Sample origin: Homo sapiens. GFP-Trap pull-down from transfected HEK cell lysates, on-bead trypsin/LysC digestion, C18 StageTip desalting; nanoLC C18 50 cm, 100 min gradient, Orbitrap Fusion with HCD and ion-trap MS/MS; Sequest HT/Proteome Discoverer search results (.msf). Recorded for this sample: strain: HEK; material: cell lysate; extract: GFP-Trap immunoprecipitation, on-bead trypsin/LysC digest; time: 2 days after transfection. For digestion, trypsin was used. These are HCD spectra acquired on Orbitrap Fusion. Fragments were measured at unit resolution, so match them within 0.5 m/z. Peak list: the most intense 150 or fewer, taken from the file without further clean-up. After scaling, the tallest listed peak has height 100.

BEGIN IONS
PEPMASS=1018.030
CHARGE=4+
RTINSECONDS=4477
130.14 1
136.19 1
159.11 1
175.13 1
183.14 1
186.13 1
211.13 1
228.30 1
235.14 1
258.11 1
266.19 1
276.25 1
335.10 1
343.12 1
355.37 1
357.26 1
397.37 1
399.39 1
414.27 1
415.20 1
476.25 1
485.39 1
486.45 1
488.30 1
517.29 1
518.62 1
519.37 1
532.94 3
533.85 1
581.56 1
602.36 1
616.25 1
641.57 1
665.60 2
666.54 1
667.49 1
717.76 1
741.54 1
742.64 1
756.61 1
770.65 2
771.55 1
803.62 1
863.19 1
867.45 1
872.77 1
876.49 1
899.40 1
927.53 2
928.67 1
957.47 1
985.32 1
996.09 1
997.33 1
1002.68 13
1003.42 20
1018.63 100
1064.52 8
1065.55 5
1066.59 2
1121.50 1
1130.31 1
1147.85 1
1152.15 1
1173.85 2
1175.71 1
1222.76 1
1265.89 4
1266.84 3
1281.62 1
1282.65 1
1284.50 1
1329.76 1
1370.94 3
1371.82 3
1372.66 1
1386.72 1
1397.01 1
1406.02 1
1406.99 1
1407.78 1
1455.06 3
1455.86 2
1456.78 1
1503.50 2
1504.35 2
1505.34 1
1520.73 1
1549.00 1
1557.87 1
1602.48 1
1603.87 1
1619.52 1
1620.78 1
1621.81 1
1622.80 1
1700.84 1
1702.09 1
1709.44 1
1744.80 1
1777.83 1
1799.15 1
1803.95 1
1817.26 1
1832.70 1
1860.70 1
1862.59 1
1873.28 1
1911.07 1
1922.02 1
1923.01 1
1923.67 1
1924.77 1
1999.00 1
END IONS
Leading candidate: ARDIITAWHPPAPLPSPGTTAPRPSSIPAPAEAEAWSPR (confidence 0.90)
Chemical formula: C184H282N52O53; Calculated monoisotopic mass: 4068.0970 Da; Intensity explained: 24%; Backbone bonds with an ion: 11 of 38; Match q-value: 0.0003; Protein's organism: Homo sapiens; Neutral mass: 4068.091 Da; Stretches of unproven order: A1-R2, I4-W8, P11-A12, P13-L14, P15-S16, P17-I27, P28-E34, A35-P38
Interpreted peaks: imm(W) at 159.11; y1 at 175.13; b2-NH3 at 211.13; b2 at 228.30; b3 at 343.12; b9 2+ at 532.94; y5 at 616.25; b12 2+ at 665.60; b14 2+ at 770.65; b8 at 927.53; b8 isotope at 928.67; y30 3+ at 1002.68; b9 at 1064.52; b9 isotope at 1065.55; y23 2+ at 1173.85; y25 2+ at 1265.89; y12 at 1281.62; y12 isotope at 1282.65; b12 at 1329.76; y27 2+ at 1370.94; y29 2+ at 1455.06; y30 2+ at 1503.50